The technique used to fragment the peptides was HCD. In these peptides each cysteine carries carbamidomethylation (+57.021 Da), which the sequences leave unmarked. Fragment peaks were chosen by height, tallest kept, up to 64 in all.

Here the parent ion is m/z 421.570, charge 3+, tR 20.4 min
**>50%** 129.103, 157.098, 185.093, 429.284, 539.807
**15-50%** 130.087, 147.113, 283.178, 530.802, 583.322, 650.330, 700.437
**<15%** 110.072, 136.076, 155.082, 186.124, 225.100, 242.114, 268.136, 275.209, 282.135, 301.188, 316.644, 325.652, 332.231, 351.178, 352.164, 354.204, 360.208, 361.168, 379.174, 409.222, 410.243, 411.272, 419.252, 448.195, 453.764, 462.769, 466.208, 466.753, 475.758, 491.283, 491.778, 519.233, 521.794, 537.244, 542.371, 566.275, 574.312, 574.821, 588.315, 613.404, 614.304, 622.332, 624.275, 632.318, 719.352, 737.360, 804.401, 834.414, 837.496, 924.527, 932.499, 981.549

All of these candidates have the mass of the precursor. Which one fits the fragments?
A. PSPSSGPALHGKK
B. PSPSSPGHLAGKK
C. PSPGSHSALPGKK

Option: C; peptide: PSPGSHSALPGKK. Looking at matched b and y ions, we get 8 for A, 8 for B and 20 for C.

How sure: very strong
Ion assignments: [(110.07, "imm(H)"), (129.10, "y1-H2O+"), (130.09, "y1-NH3+"), (147.11, "y1+"), (155.08, "int. PG"), (157.10, "a2+"), (185.09, "b2+"), (186.12, "int. GK"), (225.10, "int. SH"), (242.11, "int. SPG"), (275.21, "y2+"), (282.14, "b6++"), (283.18, "int. PGK"), (316.64, "b7-H2O++"), (325.65, "b7++"), (332.23, "y3+"), (352.16, "b8-H2O++"), (360.21, "y11+++"), (361.17, "b8++"), (379.17, "int. PGSH"), (409.22, "int. HSAL"), (410.24, "y8-H2O++"), (411.27, "y4-H2O+"), (419.25, "y8++"), (429.28, "y4+"), (453.76, "y9-H2O++"), (462.77, "y9++"), (466.21, "int. PGSHS"), (491.28, "y10++"), (530.80, "y11-H2O++"), (537.24, "int. PGSHSA"), (539.81, "y11++"), (542.37, "y5+"), (574.31, "y12-H2O++"), (583.32, "y12++"), (613.40, "y6+"), (700.44, "y7+"), (834.41, "b9+"), (837.50, "y8+"), (924.53, "y9+"), (981.55, "y10+")]